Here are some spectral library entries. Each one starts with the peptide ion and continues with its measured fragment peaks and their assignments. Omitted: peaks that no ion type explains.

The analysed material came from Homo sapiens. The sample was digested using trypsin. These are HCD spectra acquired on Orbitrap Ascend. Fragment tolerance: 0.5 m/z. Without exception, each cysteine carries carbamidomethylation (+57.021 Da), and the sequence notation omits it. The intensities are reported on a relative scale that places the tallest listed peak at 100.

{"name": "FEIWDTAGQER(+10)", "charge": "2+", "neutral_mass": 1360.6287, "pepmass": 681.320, "productMz": [1214.6, 1085.6, 1067.6, 972.5, 954.5, 786.5, 768.4, 671.4, 653.3, 576.4, 570.3, 552.3, 548.3, 499.3, 481.3, 390.1, 314.2, 277.1, 249.2, 185.1, 159.1], "I": [4, 40, 2, 100, 6, 70, 6, 48, 3, 4, 17, 2, 2, 16, 2, 10, 3, 65, 39, 6, 8], "ann": ["y10+", "y9+", "y9-H2O+", "y8+", "y8-H2O+", "y7+", "y7-H2O+", "y6+", "y6-H2O+", "b4+", "y5+", "y5-H2O+", "a4+", "y4+", "y4-H2O+", "b3+", "y2+", "b2+", "a2+", "y1+", "imm. W"]}
Posterior probability: 99%

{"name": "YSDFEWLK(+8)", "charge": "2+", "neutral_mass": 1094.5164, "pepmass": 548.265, "productMz": [932.5, 845.5, 730.5, 583.4, 454.3, 268.1, 251.1, 223.1, 159.1, 155.1, 120.1], "I": [100, 60, 42, 25, 25, 19, 16, 43, 16, 20, 30], "ann": ["y7+", "y6+", "y5+", "y4+", "y3+", "y2+", "b2+", "a2+", "imm. W", "y1+", "imm. F"]}
Posterior probability: 99%

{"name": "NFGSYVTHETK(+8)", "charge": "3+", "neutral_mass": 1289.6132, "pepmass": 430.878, "productMz": [722.4, 623.4, 522.3, 515.3, 443.3, 385.2, 367.2, 312.2, 285.1, 261.8, 256.1, 239.2, 234.1, 155.1, 136.1], "I": [51, 85, 33, 17, 21, 17, 26, 17, 17, 23, 25, 21, 53, 18, 100], "ann": ["y6+", "y5+", "y4+", "y9++", "y7++", "y3+", "y3-H2O+", "y5++", "b5++", "y4++", "y2+", "y2-NH3+", "a2+", "y1+", "imm. Y"]}
Posterior probability: 99%

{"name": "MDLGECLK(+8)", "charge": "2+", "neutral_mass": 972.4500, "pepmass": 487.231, "productMz": [842.5, 824.4, 727.5, 614.3, 557.3, 428.2, 411.1, 268.1, 247.0, 219.1, 155.0, 137.1], "I": [100, 11, 85, 92, 17, 28, 7, 7, 39, 22, 9, 10], "ann": ["y7+", "y7-H2O+", "y6+", "y5+", "y4+", "y3+", "y3-NH3+", "y2+", "b2+", "a2+", "y1+", "y1-H2O+"]}
Posterior probability: 99%

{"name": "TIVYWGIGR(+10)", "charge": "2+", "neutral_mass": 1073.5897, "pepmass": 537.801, "productMz": [861.3, 860.5, 761.5, 599.6, 598.4, 412.2, 394.2, 314.2, 286.2, 215.1, 187.1, 185.1, 159.1, 136.0], "I": [5, 100, 75, 5, 52, 23, 4, 11, 4, 31, 86, 14, 8, 7], "ann": ["y7+ iso1", "y7+", "y6+", "y5+ iso1", "y5+", "y4+", "y4-H2O+", "b3+", "a3+", "b2+", "a2+", "y1+", "imm. W", "imm. Y"]}
Posterior probability: 99%